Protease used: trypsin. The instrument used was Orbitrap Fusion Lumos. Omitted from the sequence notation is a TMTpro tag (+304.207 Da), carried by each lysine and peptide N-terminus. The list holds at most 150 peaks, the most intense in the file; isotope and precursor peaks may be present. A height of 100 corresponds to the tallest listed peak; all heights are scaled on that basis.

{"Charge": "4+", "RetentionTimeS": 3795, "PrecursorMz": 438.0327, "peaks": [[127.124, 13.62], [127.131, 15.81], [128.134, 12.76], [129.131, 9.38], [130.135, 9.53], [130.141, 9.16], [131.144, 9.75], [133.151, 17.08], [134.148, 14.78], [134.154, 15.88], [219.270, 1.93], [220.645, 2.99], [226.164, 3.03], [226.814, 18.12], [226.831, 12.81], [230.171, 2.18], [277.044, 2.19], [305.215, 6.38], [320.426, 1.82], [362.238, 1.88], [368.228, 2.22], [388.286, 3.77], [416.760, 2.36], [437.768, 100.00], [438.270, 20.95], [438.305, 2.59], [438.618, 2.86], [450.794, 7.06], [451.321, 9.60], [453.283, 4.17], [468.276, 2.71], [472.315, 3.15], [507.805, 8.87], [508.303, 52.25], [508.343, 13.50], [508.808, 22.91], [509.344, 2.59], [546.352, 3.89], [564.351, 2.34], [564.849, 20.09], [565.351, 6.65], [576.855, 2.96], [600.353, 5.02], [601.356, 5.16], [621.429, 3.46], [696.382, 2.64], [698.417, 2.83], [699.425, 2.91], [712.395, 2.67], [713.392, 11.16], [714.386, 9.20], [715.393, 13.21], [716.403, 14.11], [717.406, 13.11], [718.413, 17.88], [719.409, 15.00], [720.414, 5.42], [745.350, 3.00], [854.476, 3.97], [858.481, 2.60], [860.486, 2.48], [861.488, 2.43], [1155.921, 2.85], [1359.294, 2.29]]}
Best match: YKDLIGK
How sure: tentative, 60%
Next best: YKDILGK [speculative, 35%]
Observed mass: 1748.102 Da
Fragment ions, taking the likeliest candidate: reporter ion (127.12) | reporter ion (127.13) | reporter ion (128.13) | reporter ion (129.13) | reporter ion (130.14) | reporter ion (130.14) | reporter ion (131.14) | reporter ion (133.15) | reporter ion (134.15) | reporter ion (134.15) | y(1)^2 (226.16) | tag ion (305.22) | y(5)-17^2 (416.76) | b(2)^2 (450.79) | y(1) (451.32) | b(1) (468.28) | b(3)^2 (508.30) | y(2) (508.34) | b(3)^2 M+1 (508.81) | y(2) M+1 (509.34) | b(4)^2 (564.85) | b(4)^2 M+1 (565.35) | y(3) (621.43)